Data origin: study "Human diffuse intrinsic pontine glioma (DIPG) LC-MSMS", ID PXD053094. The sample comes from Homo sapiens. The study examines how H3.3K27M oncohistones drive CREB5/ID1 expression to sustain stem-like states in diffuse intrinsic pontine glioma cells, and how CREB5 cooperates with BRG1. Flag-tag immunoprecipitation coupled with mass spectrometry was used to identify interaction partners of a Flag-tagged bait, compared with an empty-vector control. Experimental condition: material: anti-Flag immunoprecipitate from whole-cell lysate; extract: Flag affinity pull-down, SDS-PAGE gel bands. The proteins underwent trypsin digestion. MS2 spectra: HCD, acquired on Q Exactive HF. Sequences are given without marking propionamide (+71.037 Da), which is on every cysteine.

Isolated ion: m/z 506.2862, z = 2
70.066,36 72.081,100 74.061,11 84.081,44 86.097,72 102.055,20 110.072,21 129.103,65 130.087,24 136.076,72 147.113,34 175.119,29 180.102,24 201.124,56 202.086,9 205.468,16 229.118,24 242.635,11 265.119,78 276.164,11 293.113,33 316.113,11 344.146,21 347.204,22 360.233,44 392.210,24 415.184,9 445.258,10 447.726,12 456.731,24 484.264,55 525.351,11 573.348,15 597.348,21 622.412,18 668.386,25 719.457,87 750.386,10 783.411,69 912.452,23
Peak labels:
y1 +K: 147.113
y4 +HIK: 525.351
y6 +PP: 719.457
y6++: 360.233
b2 +YE: 293.113
y1-H2O: 129.103
y1-NH3: 130.087
a2: 265.119
internal PPHI: 445.258
internal PPHIK: 573.348
immonium P: 70.066
immonium K-NH3: 84.081
immonium L/I: 86.097
immonium E: 102.055
immonium H: 110.072
immonium Y: 136.076
Possible sequences: {"YEPPHIKK": "confident"}
Molecular formula: C48H74N12O12; Error: +2.9 ppm; Intensity explained: 51%; Bond coverage: 3 of 7; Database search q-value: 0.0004; Protein: Structural maintenance of chromosomes protein 1A (SMC1A, Q14683); Taxon: Homo sapiens; Neutral mass: 1010.558 Da; Order taken from the database: Y1-E2, H5-K7